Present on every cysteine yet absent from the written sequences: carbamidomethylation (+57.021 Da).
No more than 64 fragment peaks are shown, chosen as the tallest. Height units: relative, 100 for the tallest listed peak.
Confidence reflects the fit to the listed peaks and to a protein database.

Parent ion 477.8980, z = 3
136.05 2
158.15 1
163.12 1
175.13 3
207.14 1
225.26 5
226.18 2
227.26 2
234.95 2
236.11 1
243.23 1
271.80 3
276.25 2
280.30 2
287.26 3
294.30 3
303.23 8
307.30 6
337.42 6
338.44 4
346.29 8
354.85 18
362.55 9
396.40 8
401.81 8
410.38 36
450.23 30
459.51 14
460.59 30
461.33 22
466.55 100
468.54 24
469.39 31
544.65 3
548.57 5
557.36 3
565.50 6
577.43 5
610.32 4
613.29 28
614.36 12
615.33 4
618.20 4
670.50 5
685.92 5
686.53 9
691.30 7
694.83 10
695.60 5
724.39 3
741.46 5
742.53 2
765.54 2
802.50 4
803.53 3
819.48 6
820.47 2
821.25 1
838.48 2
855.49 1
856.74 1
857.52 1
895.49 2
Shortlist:
1. [+26.0157]-QAHLTNQYM[+15.9949]QR: high, 85%
Modified residues: an acetaldehyde adduct on the N-terminus and oxidation on M9
Precursor mass error: -0.2 ppm
Share of listed intensity explained: 31%
Organism: Homo sapiens
Precursor neutral mass: 1430.672 Da
Labelled peaks: [(175.13, "y1"), (303.23, "y2"), (307.30, "y4++"), (346.29, "b6++"), (410.38, "b7++"), (450.23, "y3"), (565.50, "b9++"), (577.43, "b5"), (613.29, "y4"), (614.36, "y4 isotope"), (691.30, "b6"), (724.39, "y5-NH3"), (741.46, "y5"), (742.53, "y5 isotope"), (819.48, "b7"), (820.47, "b7 isotope")]

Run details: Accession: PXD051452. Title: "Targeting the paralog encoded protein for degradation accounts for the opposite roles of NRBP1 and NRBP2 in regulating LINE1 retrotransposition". The sample is from Homo sapiens. Conditions of this sample: strain: MCF-7; material: cells; extract: immunoprecipitate, in-gel trypsin digest. Digest: trypsin. The fragment scans are low resolution (about ±0.5 m/z).